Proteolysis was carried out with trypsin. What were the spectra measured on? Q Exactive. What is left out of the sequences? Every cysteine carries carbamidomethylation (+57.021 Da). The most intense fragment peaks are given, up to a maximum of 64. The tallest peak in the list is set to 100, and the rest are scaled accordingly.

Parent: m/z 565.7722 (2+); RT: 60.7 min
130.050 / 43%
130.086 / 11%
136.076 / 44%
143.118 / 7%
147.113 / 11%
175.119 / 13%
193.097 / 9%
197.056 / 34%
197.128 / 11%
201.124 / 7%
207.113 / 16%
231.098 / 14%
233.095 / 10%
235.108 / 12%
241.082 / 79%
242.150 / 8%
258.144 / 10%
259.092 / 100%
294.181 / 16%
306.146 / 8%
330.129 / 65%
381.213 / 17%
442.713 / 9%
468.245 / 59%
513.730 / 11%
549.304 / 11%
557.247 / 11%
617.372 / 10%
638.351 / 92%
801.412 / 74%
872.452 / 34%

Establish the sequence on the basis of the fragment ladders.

Precursor: m/z 565.7722; charge: 2+; neutral mass: 1129.530 Da.

Series: y; read from: C-terminus; start: water plus a proton (19.018):
y1 147.113: +128.095 = K
y2 294.181: +147.068 = F
y3 381.213: +87.032 = S
y4 468.245: +87.032 = S
y6 638.351: +170.106 = maybe A + V, or G + L/I; order not shown
y7 801.412: +163.061 = Y
y8 872.452: +71.040 = A
Going from the last y ion to the whole peptide (MH+): 258.09 = perhaps E + E

b series, reading in from the N-terminus, initial value a proton (1.007):
b1 130.050: +129.043 = perhaps E
b2 259.092: +129.042 = E
b3 330.129: +71.037 = A

Partial sequence: {129.043}EAY{170.106}SSFK.

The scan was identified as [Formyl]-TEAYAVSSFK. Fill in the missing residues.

- [Formyl]-T: calculated 129.043, observed 129.043
- AV: calculated 170.106, observed 170.106
Whole peptide: calculated 1129.529 Da, measured 1129.530.

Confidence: 90%
Identified fragments: b1 = 130.050; y1-NH3 = 130.086; imm(Y) = 136.076; y1 = 147.113; internal-AY-CO = 207.113; a2 = 231.098; internal-AY = 235.108; b2-H2O = 241.082; internal-AVS = 258.144; b2 = 259.092; y2 = 294.181; internal-AYA = 306.146; b3 = 330.129; y3 = 381.213; y4 = 468.245; y5-H2O = 549.304; y6 = 638.351; y7 = 801.412; y8 = 872.452